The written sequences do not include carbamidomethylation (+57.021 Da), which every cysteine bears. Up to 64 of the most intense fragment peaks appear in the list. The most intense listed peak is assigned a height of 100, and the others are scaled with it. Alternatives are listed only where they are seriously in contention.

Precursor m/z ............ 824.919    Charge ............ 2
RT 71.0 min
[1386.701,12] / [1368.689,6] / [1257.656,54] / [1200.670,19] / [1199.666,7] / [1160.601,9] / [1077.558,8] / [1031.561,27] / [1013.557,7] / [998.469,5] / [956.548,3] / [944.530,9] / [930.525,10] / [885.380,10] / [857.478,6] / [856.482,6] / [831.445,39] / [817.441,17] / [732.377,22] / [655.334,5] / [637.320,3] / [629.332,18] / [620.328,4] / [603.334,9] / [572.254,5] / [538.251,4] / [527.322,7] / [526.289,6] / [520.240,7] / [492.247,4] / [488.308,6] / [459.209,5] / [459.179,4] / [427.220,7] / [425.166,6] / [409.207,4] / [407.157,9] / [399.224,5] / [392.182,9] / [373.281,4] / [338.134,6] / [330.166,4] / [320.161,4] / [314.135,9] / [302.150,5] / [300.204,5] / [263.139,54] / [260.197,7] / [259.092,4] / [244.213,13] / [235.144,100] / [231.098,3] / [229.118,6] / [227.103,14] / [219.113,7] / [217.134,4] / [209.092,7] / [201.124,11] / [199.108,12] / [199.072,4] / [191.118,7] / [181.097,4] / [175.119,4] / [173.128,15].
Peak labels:
- 260.197: y2
- 373.281: y3
- 488.308: y4
- 603.334: y5
- 732.377: y6
- 831.445: y7
- 944.530: y8
- 1031.561: y9
- 1160.601: y10
- 1257.656: y11
- 629.332: y11^2
- 1386.701: y12
- 263.139: b2
- 392.182: b3
- 1013.557: y9-H2O
- 620.328: y11-H2O^2
- 1368.689: y12-H2O
- 235.144: a2
- 173.128: int(SI-CO)
- 199.108: int(EP-CO)
- 201.124: int(SI)
- 209.092: int(EP-H2O)
- 227.103: int(EP)
- 229.118: int(VE)
- 314.135: int(PES)
- 330.166: int(ESI)
- 427.220: int(PESI)
- 526.289: int(PESIV)
Best candidate: YVEPESIVEDDIIK
Estimated confidence: 0.99
Mods: none
Monoisotopic mass: 1647.8243 Da
Intensity explained: 68%
Organism: Entamoeba histolytica
Residues the ladder does not order: Y1-V2, I13-K14

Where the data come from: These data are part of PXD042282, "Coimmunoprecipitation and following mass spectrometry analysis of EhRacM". The sample analysed here came from Entamoeba histolytica HM-1:IMSS. The sample: strain: HM-1:IMSS; material: trophozoites; genotype: empty vector (pEhEx-HA mock); treatment: DSP crosslinking; medium: BIS medium; extract: anti-HA co-immunoprecipitation eluate. The sample was digested using trypsin. Run on Orbitrap Fusion Lumos.